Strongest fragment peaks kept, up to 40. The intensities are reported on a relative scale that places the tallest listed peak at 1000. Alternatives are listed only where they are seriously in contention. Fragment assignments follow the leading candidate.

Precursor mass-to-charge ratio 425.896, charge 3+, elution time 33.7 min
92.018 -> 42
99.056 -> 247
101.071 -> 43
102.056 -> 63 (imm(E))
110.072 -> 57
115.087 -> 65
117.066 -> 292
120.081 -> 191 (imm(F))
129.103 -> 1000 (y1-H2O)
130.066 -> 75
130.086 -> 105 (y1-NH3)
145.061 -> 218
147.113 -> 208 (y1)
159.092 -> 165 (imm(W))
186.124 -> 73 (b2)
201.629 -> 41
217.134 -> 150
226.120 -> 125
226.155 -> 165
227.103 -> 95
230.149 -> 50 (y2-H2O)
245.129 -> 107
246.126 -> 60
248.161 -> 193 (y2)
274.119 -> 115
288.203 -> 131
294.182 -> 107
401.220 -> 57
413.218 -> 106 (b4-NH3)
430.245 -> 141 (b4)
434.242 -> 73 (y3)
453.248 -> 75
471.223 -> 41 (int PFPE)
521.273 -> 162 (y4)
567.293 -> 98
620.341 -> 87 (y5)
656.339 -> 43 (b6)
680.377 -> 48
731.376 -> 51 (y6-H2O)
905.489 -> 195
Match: GKPFPEVSWTK [confident]
Intensity explained: 51%
Bond coverage: 7 of 10
Order not shown by the fragments: G1-K2, P3-F4, P5-E6

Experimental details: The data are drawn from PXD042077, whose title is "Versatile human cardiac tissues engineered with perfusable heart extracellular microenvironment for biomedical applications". The biological source of the sample is Sus scrofa domesticus. The sample: material: decellularized heart extracellular matrix hydrogel. Protein digestion was performed with trypsin. Mass spectrometer Q Exactive HF, fragmentation HCD.